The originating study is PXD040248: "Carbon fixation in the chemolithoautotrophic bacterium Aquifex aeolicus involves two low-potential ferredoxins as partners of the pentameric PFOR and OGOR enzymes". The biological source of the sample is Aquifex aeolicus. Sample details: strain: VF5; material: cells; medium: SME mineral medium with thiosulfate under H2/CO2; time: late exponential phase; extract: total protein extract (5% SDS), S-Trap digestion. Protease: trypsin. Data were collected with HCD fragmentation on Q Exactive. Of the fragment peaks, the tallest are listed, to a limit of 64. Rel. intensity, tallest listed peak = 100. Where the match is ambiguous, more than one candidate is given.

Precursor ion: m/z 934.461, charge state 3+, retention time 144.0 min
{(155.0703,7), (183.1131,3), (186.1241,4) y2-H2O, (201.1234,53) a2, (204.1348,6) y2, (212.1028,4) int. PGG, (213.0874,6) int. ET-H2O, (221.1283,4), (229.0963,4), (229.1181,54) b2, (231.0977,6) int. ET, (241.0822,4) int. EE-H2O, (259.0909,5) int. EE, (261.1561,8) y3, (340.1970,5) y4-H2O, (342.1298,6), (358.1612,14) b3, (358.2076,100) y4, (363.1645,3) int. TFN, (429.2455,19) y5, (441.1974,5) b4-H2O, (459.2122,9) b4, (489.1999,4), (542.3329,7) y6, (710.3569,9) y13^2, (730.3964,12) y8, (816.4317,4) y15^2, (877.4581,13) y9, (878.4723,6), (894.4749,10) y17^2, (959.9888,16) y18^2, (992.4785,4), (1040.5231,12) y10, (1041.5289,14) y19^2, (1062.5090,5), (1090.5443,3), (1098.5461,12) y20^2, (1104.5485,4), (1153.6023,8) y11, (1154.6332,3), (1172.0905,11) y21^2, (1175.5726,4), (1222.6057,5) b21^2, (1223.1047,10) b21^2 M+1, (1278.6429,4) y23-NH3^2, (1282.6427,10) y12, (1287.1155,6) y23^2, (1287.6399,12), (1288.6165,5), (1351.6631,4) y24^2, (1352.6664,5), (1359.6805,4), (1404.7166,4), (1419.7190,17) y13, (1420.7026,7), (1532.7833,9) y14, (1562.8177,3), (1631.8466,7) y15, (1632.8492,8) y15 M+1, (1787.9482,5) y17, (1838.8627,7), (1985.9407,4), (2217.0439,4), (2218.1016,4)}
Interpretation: VEETFNYMGVVLHELYFGMLAPGGK - 0.99
Mods: none
Elemental formula: C130H193N29O36S2
Explained intensity: 81%
Cleavages seen: 21 of 24
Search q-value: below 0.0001
Source protein: Superoxide dismutase [Fe] (sodB, O67470)
Taxon: Aquifex aeolicus
Neutral mass: 2800.361 Da
Residues the ladder does not order: G9-V10, G18-M19, G24-K25